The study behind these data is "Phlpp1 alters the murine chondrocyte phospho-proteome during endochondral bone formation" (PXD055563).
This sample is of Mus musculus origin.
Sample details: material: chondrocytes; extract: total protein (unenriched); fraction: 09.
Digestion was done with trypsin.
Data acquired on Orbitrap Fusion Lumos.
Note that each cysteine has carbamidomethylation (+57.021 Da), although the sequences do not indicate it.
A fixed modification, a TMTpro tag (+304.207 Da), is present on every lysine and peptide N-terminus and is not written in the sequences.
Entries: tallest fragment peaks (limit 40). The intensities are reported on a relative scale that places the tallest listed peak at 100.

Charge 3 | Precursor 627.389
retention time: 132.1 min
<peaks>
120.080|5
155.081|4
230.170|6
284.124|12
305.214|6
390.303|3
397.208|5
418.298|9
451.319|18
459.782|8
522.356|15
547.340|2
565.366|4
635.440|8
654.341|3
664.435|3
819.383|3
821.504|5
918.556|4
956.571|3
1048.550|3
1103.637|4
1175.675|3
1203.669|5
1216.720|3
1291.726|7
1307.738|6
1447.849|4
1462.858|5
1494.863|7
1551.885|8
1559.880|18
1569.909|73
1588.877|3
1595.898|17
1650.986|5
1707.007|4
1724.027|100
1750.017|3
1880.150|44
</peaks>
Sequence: LFVLFGAEILK and a sodium ion in place of a proton (+21.982 Da), position not fixed by the fragments
Reliability: 40%
Next best: none found
Measured neutral mass: 1879.145 Da
Fragment ions:
120.080  F immonium
305.214  intact tag
390.303  a1
418.298  b1
451.319  y1
565.366  b2
664.435  b3
956.571  y6
1103.637  y7
1175.675  a8
1203.669  b8
1216.720  y8
1462.858  y10
1880.150  p